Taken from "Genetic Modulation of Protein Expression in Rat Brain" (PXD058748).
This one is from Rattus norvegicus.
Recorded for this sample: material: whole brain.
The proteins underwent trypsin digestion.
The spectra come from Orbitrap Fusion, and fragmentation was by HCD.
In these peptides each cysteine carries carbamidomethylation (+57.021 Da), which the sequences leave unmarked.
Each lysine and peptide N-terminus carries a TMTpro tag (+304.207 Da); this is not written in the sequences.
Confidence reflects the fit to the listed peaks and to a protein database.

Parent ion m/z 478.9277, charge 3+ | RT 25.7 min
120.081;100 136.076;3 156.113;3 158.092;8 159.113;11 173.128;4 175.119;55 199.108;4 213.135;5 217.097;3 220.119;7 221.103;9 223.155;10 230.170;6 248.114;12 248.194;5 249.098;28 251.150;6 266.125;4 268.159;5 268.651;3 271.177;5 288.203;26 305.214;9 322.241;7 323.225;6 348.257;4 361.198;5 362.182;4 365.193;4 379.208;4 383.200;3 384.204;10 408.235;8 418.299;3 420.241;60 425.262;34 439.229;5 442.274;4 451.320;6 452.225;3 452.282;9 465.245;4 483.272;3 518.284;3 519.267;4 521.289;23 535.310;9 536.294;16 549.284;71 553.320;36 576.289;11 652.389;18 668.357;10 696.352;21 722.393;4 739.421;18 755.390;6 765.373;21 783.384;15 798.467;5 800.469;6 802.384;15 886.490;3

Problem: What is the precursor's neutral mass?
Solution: That works out to 1433.761 Da: (m/z − 1.00728) × 3.

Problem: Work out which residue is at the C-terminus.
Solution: Arginine [R].

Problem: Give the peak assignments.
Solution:
- immonium F, 120.08
- y1-NH3, 158.09
- y1, 175.12
- y3++, 213.14
- int(HI-CO), 223.16
- int(HI), 251.15
- int(QH), 266.13
- y4-NH3++, 268.65
- y2-NH3, 271.18
- y2, 288.20
- tag ion, 305.21
- int(VQH), 365.19
- int(QHI), 379.21
- y3-NH3, 408.24
- b1, 420.24
- y3, 425.26
- int(SVQH), 452.23
- a2, 521.29
- y4-H2O, 535.31
- y4-NH3, 536.29
- b2, 549.28
- y4, 553.32
- y5, 652.39
- a3, 668.36
- b3, 696.35
- y6-NH3, 722.39
- y6, 739.42
- a4, 755.39
- b4-H2O, 765.37
- b4, 783.38
- y7, 886.49

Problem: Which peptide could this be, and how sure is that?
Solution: DEFSVQHIR (prob. 99%)

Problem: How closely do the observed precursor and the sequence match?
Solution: Theoretical m/z 478.9269; mass error +1.7 ppm.

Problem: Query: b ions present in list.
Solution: b1, b2, b3 and b4.